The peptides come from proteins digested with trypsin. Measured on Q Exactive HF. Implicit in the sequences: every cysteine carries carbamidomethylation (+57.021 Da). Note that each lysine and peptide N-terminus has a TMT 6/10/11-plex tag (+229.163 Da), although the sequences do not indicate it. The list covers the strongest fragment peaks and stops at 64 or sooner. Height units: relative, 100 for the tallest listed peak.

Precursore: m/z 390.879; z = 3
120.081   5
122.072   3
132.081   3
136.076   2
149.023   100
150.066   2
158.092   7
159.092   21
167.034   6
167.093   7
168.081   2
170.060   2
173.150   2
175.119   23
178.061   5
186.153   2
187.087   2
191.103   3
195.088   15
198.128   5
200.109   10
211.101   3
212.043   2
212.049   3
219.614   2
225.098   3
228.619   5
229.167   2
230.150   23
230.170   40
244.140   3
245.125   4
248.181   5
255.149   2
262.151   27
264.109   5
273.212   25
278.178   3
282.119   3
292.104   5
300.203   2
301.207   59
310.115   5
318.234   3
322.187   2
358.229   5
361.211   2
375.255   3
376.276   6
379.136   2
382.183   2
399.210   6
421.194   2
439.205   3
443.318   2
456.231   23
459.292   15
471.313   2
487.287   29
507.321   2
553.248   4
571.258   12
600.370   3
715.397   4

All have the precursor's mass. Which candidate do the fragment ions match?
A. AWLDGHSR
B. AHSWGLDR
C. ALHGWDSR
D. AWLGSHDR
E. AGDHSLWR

A = AWLDGHSR.

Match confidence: high, 99%
Fragment ions:
y1: 175.119
y2: 262.151
y3: 399.210
y3++: 200.109
y4: 456.231
y4++: 228.619
y5: 571.258
b1: 301.207
b2: 487.287
b3: 600.370
b4: 715.397
y1-NH3: 158.092
y2-H2O: 244.140
y2-NH3: 245.125
y3-NH3: 382.183
y3-H2O++: 191.103
y4-NH3: 439.205
y4-H2O++: 219.614
y5-H2O: 553.248
a1: 273.212
a2: 459.292
int. GH-CO: 167.093
int. GH: 195.088
int. HS: 225.098
int. GHS-H2O: 264.109
int. GHS: 282.119
int. DGH: 310.115
imm(W): 159.092
cleaved tag: 230.170